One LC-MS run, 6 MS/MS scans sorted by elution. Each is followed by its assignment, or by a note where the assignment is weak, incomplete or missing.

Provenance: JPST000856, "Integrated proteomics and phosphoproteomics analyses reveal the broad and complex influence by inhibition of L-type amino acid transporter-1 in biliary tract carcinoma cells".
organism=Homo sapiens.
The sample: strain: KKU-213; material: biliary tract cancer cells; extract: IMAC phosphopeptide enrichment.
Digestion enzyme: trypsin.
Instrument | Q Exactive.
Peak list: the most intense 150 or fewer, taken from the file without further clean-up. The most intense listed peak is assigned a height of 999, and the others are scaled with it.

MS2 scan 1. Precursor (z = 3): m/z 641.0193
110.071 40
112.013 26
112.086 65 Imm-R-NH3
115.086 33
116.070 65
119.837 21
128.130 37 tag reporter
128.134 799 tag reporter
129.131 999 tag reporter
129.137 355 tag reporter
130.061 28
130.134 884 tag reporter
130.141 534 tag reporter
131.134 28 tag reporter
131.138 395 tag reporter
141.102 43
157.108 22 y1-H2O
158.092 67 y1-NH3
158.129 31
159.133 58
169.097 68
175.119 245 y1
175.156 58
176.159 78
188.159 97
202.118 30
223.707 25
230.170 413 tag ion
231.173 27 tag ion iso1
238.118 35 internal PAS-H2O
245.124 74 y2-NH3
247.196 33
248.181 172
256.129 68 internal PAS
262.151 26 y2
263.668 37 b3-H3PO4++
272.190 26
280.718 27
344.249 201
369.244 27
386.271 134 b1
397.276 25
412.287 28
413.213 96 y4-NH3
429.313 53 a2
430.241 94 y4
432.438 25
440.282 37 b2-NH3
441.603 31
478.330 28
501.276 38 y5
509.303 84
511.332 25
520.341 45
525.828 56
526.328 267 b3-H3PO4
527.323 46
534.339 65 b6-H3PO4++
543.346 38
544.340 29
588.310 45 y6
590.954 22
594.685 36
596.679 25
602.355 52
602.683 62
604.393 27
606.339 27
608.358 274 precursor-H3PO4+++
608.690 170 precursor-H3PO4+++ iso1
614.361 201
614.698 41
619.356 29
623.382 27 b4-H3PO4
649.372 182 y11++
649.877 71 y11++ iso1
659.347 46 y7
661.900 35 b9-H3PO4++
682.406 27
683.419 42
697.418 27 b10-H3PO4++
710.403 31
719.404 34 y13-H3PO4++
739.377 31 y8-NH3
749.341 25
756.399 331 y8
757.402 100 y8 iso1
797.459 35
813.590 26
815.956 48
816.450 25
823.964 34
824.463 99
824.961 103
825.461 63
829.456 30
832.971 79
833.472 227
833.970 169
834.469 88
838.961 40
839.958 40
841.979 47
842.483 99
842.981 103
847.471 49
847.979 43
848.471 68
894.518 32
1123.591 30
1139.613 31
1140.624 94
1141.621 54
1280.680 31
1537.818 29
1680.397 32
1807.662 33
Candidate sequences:
#1 [TMT6plex]-RAS[Phospho]PSK[TMT6plex]PASAPASR (confidence 0.95)
Elemental formula: C73[13C]8H140N23[15N]2O26P

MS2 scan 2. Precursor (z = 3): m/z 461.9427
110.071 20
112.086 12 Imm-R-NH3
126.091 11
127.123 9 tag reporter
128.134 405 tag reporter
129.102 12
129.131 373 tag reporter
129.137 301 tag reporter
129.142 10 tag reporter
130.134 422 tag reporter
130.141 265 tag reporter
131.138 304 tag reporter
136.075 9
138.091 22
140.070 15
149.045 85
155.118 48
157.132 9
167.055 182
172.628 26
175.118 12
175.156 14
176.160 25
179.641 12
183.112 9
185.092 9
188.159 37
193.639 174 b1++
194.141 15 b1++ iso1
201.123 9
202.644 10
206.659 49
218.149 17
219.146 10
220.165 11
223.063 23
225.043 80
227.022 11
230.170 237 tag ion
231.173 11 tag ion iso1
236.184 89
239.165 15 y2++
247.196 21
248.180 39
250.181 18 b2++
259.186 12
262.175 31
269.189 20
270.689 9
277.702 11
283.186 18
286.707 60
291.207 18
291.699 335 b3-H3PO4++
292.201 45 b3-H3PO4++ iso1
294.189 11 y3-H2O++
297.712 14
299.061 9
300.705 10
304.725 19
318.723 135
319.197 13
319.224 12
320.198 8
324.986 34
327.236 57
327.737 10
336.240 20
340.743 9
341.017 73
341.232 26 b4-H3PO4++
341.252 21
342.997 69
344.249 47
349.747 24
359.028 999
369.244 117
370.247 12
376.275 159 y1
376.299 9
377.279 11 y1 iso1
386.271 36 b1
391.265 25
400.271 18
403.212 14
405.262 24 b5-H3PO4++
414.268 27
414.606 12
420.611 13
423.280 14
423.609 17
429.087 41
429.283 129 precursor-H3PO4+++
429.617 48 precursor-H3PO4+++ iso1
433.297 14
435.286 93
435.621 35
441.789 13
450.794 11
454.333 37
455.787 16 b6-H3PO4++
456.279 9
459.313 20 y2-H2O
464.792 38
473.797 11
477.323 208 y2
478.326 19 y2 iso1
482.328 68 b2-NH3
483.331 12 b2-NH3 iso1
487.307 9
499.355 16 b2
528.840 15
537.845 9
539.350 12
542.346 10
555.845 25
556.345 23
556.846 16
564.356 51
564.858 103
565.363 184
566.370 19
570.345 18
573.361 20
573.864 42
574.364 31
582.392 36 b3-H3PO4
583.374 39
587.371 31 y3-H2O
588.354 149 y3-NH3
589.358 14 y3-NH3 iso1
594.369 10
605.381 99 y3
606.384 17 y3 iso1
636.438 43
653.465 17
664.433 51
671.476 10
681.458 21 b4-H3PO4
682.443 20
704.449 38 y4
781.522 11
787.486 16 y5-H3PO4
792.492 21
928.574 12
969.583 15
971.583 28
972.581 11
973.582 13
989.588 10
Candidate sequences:
#1 [TMT6plex]-RLT[Phospho]VQTK[TMT6plex] (confidence 0.99)
Elemental formula: C52[13C]8H109N14[15N]2O18P

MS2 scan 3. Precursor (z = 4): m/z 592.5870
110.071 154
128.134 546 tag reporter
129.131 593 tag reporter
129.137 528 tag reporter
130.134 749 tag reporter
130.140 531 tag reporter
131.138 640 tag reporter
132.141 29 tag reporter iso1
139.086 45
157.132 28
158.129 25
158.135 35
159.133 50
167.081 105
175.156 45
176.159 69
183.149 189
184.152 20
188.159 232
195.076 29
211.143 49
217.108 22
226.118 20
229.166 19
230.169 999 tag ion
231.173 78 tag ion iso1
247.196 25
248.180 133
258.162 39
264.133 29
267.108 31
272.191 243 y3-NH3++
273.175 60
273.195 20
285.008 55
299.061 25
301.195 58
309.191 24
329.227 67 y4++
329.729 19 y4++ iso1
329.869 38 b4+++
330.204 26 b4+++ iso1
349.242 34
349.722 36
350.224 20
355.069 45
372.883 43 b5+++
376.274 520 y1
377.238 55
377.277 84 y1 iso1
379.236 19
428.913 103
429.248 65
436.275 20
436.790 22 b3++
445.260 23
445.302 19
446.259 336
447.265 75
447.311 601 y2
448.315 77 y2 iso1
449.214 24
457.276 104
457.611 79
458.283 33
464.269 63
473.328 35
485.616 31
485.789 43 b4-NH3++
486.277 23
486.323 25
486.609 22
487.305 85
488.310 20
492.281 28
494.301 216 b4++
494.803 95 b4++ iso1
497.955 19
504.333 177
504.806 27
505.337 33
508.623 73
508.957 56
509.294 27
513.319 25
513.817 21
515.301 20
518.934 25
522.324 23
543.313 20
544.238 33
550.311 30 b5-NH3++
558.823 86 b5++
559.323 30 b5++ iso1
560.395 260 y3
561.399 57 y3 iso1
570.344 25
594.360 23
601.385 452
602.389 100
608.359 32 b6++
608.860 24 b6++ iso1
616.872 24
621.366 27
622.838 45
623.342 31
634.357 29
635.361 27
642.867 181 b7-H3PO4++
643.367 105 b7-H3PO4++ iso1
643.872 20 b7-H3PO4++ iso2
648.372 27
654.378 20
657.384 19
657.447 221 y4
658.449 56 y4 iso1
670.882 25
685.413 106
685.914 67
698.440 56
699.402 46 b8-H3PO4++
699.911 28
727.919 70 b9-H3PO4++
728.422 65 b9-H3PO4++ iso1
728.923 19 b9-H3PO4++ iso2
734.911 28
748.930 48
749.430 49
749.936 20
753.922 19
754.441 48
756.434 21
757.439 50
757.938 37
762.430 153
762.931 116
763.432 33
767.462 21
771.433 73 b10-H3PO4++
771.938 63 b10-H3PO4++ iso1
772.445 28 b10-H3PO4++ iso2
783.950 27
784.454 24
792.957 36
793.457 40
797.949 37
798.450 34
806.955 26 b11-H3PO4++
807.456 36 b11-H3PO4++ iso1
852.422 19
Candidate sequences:
#1 [TMT6plex]-RK[TMT6plex]EDEVS[Phospho]IGSAPLAK[TMT6plex] (confidence 0.99)
Elemental formula: C92[13C]12H179N23[15N]3O33P

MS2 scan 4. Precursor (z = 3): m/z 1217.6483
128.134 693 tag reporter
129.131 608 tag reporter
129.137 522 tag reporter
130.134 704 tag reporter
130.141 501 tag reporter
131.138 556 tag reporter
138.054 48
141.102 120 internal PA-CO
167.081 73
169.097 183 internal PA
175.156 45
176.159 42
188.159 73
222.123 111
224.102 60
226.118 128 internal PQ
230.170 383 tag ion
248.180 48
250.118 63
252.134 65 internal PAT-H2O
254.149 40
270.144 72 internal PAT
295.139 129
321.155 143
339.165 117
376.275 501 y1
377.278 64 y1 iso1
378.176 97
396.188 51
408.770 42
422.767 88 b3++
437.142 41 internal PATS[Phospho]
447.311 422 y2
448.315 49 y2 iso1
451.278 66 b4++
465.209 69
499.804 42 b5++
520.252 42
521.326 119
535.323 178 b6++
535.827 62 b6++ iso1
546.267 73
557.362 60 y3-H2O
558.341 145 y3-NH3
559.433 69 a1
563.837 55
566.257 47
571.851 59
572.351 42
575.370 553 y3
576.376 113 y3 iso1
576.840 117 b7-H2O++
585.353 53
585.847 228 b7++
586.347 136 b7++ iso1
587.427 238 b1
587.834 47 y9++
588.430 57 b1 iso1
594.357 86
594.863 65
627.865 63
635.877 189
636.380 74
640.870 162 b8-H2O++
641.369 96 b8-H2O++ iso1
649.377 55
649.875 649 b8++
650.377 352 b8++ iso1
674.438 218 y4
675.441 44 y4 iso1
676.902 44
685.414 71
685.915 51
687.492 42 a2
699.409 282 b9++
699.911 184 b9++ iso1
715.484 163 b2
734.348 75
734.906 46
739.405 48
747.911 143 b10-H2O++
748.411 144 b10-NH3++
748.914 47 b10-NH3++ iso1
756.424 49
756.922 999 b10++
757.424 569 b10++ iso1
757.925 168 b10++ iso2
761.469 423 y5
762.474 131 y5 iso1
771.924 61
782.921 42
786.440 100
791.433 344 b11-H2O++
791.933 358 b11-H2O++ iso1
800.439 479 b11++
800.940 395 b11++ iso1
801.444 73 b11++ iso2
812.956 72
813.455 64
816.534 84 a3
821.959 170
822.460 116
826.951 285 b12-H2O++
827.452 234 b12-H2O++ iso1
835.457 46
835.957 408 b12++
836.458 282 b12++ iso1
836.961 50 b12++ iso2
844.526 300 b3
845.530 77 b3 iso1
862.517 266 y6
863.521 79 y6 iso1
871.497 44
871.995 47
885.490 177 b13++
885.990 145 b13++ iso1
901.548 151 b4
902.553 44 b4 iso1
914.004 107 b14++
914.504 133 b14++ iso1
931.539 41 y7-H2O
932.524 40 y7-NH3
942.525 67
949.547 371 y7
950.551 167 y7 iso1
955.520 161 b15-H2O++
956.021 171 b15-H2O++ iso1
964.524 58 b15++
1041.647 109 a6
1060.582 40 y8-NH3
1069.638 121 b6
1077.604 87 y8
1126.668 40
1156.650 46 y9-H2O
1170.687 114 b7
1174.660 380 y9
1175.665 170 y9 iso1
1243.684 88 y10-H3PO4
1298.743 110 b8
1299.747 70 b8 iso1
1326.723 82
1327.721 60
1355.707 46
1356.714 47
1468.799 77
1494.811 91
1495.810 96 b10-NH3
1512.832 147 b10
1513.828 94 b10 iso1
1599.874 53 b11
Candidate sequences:
#1 [TMT6plex]-K[TMT6plex]QEGPATQVDSAVGTLPATS[Phospho]PQSTSVQAK[TMT6plex] (confidence 0.90)
Elemental formula: C145[13C]12H264N38[15N]3O55P

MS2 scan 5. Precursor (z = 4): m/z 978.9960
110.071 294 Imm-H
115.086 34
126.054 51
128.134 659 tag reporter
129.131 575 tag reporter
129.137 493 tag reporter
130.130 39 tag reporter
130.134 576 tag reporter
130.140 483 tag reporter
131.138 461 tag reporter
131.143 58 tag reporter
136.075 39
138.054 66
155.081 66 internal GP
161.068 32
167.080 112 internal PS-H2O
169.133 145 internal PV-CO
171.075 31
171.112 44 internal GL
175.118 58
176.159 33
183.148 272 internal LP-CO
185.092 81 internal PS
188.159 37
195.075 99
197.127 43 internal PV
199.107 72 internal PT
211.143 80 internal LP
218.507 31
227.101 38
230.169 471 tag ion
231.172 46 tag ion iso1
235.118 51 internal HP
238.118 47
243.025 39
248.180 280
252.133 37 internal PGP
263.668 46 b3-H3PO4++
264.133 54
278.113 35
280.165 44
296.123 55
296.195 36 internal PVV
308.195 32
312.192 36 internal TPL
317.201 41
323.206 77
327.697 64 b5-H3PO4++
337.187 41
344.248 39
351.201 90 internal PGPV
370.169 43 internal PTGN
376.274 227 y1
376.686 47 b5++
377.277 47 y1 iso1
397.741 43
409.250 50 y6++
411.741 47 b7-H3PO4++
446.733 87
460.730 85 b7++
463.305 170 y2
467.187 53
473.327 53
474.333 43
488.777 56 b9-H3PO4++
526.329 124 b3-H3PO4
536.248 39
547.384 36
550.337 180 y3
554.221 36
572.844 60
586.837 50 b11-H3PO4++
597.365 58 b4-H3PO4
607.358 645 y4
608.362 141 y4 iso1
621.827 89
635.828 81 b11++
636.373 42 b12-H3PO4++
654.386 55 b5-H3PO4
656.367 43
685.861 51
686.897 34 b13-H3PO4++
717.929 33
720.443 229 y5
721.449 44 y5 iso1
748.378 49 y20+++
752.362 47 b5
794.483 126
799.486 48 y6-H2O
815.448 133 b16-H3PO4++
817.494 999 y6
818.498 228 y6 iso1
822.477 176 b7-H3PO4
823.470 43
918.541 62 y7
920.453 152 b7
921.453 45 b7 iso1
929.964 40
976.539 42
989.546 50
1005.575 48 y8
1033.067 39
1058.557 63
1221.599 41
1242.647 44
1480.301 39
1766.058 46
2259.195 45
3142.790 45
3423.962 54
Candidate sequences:
#1 [TMT6plex]-RAS[Phospho]AGPAPGPVVTAEGLHPSLPS[Phospho]PTGNSTPLGSSK[TMT6plex] (confidence 0.60)
#2 [TMT6plex]-RAS[Phospho]AGPAPGPVVTAEGLHPS[Phospho]LPSPTGNSTPLGSSK[TMT6plex] (confidence 0.30)
#3 [TMT6plex]-RAS[Phospho]AGPAPGPVVTAEGLHPSLPSPT[Phospho]GNSTPLGSSK[TMT6plex] (confidence 0.10)

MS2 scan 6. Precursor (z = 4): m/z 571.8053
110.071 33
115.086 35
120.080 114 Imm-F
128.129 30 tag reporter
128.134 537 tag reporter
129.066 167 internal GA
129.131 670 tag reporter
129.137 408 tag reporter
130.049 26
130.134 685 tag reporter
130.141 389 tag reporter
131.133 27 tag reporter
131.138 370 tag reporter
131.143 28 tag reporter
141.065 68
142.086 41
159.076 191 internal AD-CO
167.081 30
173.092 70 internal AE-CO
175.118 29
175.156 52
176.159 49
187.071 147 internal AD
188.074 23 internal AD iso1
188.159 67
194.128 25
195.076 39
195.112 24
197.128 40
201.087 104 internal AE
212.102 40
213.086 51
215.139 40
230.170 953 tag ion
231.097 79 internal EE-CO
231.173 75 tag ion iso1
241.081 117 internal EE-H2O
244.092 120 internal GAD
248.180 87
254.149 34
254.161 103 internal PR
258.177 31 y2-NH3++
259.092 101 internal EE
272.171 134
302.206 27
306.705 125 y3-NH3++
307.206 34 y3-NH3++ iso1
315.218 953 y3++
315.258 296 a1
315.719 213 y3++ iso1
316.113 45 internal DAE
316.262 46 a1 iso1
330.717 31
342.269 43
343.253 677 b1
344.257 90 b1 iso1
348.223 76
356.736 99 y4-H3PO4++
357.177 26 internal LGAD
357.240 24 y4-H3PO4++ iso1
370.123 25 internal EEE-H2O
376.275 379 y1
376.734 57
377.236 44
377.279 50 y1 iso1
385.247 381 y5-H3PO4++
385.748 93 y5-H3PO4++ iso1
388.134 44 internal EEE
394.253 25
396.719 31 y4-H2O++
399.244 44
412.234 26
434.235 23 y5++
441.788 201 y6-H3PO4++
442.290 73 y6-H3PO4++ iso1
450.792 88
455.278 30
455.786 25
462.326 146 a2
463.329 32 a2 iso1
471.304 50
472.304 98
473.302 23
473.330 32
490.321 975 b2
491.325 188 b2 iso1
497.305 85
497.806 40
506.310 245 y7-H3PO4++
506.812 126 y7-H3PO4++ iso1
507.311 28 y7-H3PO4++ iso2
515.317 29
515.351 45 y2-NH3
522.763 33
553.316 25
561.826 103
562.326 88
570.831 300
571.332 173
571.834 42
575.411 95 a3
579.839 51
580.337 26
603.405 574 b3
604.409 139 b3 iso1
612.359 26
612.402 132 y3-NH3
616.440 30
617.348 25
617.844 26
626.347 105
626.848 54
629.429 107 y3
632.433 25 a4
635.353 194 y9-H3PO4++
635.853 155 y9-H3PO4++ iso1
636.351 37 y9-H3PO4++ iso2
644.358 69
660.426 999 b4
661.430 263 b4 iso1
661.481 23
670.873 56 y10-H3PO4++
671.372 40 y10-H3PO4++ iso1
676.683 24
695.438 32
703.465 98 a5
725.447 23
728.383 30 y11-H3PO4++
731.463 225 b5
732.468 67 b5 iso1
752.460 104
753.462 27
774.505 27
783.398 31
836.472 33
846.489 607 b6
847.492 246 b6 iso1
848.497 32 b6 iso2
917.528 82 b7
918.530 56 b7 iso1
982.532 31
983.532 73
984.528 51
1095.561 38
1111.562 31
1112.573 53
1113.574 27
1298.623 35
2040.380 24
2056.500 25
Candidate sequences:
#1 [TMT6plex]-IFLGADAEEEIGT[Phospho]PRK[TMT6plex] (confidence 0.99)
Elemental formula: C93[13C]8H165N22[15N]2O33P